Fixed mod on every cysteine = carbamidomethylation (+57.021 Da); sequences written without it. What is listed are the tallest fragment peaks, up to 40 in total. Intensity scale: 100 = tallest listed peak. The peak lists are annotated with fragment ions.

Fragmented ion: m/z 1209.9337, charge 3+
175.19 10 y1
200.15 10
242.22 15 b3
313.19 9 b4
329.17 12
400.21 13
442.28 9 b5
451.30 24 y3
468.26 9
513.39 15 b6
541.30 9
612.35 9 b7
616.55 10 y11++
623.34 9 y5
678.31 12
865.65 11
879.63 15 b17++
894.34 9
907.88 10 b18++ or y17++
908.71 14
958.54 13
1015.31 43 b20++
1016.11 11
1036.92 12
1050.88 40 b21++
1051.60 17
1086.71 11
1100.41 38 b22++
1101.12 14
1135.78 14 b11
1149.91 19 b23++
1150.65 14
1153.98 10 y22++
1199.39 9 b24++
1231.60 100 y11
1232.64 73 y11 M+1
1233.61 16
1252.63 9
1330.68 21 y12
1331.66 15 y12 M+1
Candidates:
1. LAGAEAVSLWHADADLHGVDAVVVPGGFSYGDYLR [0.99]
PTMs: none | Calculated mass: 3626.7794 Da | Precursor mass error: -0.0 ppm | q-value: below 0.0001 | Protein: Phosphoribosylformylglycinamidine synthase subunit PurQ (purQ, I7FTA1) | Residues: 25-59

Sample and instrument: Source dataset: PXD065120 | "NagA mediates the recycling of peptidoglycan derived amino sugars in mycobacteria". Taxonomy: Mycolicibacterium smegmatis. Conditions of this sample: material: whole cells; medium: Middlebrook 7H9; time: mid-exponential phase (OD600 0.8); genotype: wild type. Digest: trypsin. Tandem mass spectra were obtained on Orbitrap Fusion. Fragment tolerance: 0.5 m/z.